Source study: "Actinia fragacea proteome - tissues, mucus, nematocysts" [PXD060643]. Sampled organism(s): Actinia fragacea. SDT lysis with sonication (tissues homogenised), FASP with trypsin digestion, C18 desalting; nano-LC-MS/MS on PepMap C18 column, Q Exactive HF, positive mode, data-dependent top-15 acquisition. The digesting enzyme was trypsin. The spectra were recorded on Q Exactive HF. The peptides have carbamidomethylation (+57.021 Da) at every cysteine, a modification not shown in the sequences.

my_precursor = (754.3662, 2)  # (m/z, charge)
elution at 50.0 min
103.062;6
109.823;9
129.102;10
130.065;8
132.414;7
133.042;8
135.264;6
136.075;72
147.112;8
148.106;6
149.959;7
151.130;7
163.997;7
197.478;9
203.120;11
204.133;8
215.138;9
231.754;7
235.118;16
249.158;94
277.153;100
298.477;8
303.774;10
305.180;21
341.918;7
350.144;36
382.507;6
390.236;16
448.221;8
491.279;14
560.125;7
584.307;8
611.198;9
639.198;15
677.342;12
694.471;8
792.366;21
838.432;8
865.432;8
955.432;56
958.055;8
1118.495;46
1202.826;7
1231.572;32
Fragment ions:
mz,ion
147.112,y1
204.133,y2
305.180,y3
491.279,y5
677.342,y7
792.366,y8
955.432,y9
1118.495,y10
1231.572,y11
277.153,b2
390.236,b3
129.102,y1-18
249.158,a2
136.075,Y immonium
Proposed peptide: LYLYYDGESVTGK (prob. 99%)
Calculated monoisotopic mass: 1506.7242 Da
Precursor error: -4.2 ppm
Explained intensity: 65%
Backbone bonds with an ion: 9 of 12
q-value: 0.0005
Order not fixed by the main ion series: L1-Y2, G7-E8, S9-V10